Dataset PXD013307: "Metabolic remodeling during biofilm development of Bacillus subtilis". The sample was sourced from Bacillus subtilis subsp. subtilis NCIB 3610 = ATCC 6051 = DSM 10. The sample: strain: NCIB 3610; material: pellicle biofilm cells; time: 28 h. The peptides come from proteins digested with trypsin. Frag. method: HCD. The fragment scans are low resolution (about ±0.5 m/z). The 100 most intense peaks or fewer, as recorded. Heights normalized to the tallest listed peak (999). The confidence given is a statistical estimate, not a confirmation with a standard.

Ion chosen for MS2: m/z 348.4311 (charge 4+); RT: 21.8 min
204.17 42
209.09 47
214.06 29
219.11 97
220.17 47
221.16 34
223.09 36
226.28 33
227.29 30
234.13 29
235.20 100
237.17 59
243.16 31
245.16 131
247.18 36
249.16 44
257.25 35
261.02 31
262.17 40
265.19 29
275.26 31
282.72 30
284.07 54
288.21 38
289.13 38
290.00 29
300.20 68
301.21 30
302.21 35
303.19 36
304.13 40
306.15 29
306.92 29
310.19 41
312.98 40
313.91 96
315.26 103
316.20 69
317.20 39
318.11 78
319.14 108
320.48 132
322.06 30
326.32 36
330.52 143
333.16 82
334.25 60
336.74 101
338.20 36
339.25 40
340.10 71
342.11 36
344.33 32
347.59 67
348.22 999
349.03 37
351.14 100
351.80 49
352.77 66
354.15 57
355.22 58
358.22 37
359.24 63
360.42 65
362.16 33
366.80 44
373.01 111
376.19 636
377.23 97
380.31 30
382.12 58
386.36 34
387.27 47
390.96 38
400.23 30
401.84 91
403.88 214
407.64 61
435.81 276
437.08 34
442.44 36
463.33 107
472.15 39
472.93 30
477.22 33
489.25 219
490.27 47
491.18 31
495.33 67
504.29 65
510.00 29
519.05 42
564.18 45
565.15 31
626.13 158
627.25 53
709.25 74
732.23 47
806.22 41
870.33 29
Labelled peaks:
* 376.19 = y4
* 435.81 = y8++
* 489.25 = y5
* 626.13 = y6
* 245.16 = y5++ or y2-NH3
* 319.14 = y3
* 336.74 = y9+++
* 377.23 = y4 isotope
* 313.91 = y6++
* 359.24 = y4-NH3
* 627.25 = y6 isotope
* 490.27 = y5 isotope
* 262.17 = y2
* 870.33 = y8
Call: GLNVHPM(ox)HIGGSR - confident, 99%
PTMs: oxidation on M7; Monoisotopic mass: 1389.6936 Da; Precursor mass error: +1.2 ppm; Intensity explained: 27%; Bond coverage: 7 of 12; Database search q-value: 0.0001; Source protein: UPF0173 metal-dependent hydrolase YtkL (ytkL, Q795U4); Residues: 82-94; Protein's organism: Bacillus subtilis; Measured neutral mass: 1389.695 Da; Stretches of unproven order: G1-V4, P6-M7, S12-R13